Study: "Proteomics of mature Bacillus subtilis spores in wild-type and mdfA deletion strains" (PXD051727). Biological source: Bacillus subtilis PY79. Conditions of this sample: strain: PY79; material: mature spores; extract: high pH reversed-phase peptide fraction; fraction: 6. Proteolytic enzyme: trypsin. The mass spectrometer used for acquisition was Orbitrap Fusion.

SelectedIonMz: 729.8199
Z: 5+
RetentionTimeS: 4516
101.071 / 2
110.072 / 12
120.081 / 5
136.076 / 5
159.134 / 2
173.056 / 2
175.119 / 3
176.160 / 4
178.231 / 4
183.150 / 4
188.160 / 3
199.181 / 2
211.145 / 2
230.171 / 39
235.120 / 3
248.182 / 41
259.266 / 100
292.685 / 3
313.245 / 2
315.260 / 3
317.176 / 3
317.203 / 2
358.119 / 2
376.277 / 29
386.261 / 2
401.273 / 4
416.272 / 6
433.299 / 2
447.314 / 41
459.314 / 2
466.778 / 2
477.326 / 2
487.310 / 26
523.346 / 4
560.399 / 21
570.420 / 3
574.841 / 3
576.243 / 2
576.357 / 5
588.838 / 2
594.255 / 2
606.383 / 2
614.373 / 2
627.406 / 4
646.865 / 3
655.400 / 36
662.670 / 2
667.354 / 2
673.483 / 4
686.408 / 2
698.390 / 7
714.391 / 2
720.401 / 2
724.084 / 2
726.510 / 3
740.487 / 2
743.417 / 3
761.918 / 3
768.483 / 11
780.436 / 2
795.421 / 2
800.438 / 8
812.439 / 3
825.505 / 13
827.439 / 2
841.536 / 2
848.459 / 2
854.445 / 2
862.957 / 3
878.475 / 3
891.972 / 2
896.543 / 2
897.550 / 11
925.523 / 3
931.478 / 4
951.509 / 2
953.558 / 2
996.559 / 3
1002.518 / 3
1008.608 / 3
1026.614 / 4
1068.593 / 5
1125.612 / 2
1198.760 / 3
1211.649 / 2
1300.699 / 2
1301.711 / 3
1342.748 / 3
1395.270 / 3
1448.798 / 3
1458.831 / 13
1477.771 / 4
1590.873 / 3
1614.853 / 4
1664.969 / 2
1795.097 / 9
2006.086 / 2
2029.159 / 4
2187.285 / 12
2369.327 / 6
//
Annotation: 447.314 = y2, 230.171 = tag ion, 655.400 = b5, 376.277 = y1, 487.310 = b3, 560.399 = y3, 825.505 = b7, 110.072 = imm H, 768.483 = b6, 897.550 = b15++, 800.438 = y13-H2O++, 2369.327 = b20-H2O, 416.272 = b2, 1068.593 = b10, 627.406 = a5, 673.483 = y4, 1590.873 = b28-H2O++, 570.420 = internal-VLK[TMT6plex], 317.203 = b1, 953.558 = b9, 896.543 = b8, 459.314 = a3, 594.255 = internal-PHEET, 1125.612 = b11, 740.487 = a6
Assignment: [TMT6plex]-SVAPALGAGN[Deamidated]GVVLK[TMT6plex]PHEETPIC[Carbamidomethyl]GGTLIAK[TMT6plex] (near certain)
Monoisotopic mass: 3644.0580 Da; Precursor mass error: +1.4 ppm; Bonds covered: 15 of 29; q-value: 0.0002; Source protein: Benzaldehyde dehydrogenase YfmT (yfmT, O06478); Location: 163-192; Taxon: Bacillus subtilis